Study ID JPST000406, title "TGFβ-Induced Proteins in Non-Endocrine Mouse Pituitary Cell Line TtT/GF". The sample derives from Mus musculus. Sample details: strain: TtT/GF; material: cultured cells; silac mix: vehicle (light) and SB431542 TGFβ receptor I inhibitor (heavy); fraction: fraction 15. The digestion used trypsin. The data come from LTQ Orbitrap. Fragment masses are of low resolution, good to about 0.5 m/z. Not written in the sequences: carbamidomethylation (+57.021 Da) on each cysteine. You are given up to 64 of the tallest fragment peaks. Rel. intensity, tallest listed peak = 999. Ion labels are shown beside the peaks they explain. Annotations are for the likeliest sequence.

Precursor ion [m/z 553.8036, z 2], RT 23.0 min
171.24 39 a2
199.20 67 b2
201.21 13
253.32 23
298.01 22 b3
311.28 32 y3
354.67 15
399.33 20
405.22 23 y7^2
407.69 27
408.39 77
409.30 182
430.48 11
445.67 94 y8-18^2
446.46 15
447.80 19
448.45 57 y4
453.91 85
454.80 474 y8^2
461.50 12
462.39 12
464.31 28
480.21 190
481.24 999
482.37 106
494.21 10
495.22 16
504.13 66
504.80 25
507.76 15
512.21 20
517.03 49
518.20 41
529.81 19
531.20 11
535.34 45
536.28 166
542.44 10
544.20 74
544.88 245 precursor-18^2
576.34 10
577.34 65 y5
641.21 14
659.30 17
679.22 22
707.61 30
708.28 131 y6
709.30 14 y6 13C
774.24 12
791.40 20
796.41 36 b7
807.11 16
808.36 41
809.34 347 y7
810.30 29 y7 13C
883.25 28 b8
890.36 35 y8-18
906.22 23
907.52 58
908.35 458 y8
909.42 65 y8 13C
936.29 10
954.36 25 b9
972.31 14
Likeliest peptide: VVVTMEHSAK[Label:13C(6)]
Certainty: 99%
Not ruled out: none in contention
Monoisotopic mass: 1105.5897 Da; Precursor mass error: +2.7 ppm; Share of listed intensity explained: 46%; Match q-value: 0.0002; Observed mass: 1105.593 Da